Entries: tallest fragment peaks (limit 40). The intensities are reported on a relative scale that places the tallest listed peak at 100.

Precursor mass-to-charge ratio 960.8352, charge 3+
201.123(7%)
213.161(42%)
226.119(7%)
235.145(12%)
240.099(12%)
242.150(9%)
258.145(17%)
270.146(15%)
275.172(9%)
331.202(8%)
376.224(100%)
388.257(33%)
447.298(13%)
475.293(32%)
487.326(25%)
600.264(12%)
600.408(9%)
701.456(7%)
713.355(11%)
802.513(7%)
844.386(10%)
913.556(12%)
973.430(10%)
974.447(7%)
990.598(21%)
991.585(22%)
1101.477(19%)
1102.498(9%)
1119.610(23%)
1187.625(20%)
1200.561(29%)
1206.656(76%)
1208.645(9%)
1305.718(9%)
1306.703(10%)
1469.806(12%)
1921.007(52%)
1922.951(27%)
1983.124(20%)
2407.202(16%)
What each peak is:
| m/z | ion |
|---|---|
| 376.22 | b3 |
| 1206.66 | y11 |
| 213.16 | b2 |
| 388.26 | y3 |
| 475.29 | b4 |
| 487.33 | y4 |
| 990.60 | y9 |
| 1187.63 | b12 |
| 258.15 | y2-NH3 |
| 447.30 | a4 |
| 242.15 | int(LQ) |
| 1305.72 | y12 |
| 275.17 | y2 |
| 600.41 | y5 |
| 802.51 | y7 |
| 701.46 | y6 |
Peptide: VIYVPTGGGTELMEQVSESTTTLVLQK - 0.99
Modified residues: none
Theoretical neutral mass: 2879.4838 Da
Precursor error: -0.0 ppm
Source protein: Collagen alpha-1(XII) chain (col12a1b, A0A8M6YUY1)
Residues: 2062-2088
Precursor neutral mass: 2879.484 Da
Order taken from the database: V1-I2, P5-L12, M13-Q15, S17-E18, S19-T20, Q26-K27

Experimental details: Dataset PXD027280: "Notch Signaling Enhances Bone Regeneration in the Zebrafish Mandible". The sample derives from Danio rerio. Recorded for this sample: material: regenerating mandible tissue. Proteins were digested with trypsin. Spectra from Q Exactive HF. Processing: isotope clusters collapsed and converted to charge 1; other peaks left as measured.